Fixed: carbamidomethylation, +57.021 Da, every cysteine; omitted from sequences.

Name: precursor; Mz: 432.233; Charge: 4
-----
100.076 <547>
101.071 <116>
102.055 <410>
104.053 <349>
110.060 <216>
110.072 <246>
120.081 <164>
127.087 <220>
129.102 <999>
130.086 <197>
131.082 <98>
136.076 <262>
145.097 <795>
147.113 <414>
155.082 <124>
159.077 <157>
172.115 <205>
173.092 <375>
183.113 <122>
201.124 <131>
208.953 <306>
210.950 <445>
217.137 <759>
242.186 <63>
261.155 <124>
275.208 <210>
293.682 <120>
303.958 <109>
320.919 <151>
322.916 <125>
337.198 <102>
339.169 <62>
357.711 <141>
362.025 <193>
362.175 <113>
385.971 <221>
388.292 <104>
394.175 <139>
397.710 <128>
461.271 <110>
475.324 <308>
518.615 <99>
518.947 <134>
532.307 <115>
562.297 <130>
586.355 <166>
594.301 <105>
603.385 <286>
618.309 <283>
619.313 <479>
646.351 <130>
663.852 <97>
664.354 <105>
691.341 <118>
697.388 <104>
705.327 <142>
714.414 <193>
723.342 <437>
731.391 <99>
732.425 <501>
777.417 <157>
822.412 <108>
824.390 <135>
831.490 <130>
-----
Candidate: ATGGLHTQEVEQSLKK
Certainty: secure
PTMs: none | Bond coverage: 9 of 15 | Protein: Supervillin (Svil, Q8K4L3) | Residues: 1112-1127 | Organism: Mus musculus | Neutral mass: 1724.903 Da
Annotation: 101.071 Q immonium | 102.055 E immonium | 110.072 H immonium | 129.102 y1-H2O | 130.086 y1-NH3 | 145.097 a2 | 147.113 y1 | 155.082 b2-H2O | 173.092 b2 | 275.208 y2 | 293.682 y5-NH3++ | 357.711 y6-H2O++ | 388.292 y3 | 475.324 y4 | 518.615 y14+++ | 518.947 y14+++ isotope | 586.355 y5-NH3 | 603.385 y5 | 663.852 y11++ | 664.354 y11++ isotope | 714.414 y6-H2O | 732.425 y6 | 777.417 y14++ | 831.490 y7

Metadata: Taxon: Mus musculus. Recorded for this sample: strain: mHippoE-2; material: hippocampal cell line lysate; extract: RNA pulldown, streptavidin-agarose, biotin elution. Protein digestion was performed with trypsin. The peptides were measured on Q Exactive HF.